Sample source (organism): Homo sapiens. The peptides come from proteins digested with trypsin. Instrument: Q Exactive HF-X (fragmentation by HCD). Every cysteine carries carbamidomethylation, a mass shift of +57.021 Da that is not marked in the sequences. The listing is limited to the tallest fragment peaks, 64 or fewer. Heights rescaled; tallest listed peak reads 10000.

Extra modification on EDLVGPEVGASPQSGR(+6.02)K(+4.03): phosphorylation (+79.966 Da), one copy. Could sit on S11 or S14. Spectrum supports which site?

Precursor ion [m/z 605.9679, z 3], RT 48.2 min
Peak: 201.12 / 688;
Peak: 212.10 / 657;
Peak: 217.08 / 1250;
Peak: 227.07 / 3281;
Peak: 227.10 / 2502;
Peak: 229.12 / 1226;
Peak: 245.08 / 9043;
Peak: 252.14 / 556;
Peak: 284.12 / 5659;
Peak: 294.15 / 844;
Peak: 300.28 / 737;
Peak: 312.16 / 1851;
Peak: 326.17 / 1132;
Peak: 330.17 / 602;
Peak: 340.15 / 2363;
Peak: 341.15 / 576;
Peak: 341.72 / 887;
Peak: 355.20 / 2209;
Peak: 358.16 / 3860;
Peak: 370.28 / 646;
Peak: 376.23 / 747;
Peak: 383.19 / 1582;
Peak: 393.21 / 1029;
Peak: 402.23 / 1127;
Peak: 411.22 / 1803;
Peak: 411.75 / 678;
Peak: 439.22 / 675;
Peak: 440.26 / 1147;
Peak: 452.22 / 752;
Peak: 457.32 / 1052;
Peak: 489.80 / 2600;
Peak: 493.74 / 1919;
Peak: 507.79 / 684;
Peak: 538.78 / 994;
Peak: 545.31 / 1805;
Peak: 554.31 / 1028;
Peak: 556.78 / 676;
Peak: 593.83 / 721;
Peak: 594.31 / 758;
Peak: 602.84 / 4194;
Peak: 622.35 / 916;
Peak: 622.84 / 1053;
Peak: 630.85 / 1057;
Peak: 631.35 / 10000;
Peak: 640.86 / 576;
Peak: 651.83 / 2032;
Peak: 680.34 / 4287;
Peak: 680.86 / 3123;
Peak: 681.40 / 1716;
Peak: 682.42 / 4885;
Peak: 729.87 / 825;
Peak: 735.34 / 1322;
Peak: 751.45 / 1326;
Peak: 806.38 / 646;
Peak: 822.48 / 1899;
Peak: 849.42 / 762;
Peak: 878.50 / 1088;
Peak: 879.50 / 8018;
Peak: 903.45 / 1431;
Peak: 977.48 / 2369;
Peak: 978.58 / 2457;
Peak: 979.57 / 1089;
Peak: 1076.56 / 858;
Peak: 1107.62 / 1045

y6 2+ at 341.72, y4 at 457.32 and y6 at 682.42 will fit S11 but will not fit S14. The site is S11, that is, EDLVGPEVGAS(+79.97)PQSGR(+6.02)K(+4.03).

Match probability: 0.99
Explained peaks:
370.28	y3
457.32	y4
682.42	y6
341.72	y6 2+
849.42	y7
977.48	y9
1076.56	y10
538.78	y10 2+
651.83	y12 2+
680.34	y13 2+
729.87	y14 2+
245.08	b2
358.16	b3
751.45	y7-H3PO4
376.23	y7-H3PO4 2+
822.48	y8-H3PO4
411.75	y8-H3PO4 2+
452.22	y8-NH3 2+
879.50	y9-H3PO4
440.26	y9-H3PO4 2+
1107.62	y11-H3PO4
554.31	y11-H3PO4 2+
602.84	y12-H3PO4 2+
631.35	y13-H3PO4 2+
227.07	b2-H2O
340.15	b3-H2O
439.22	b4-H2O
217.08	a2
330.17	a3
201.12	internal DL-CO
227.10	internal PE
229.12	internal DL
284.12	internal GPE
326.17	internal PEV
383.19	internal VGPE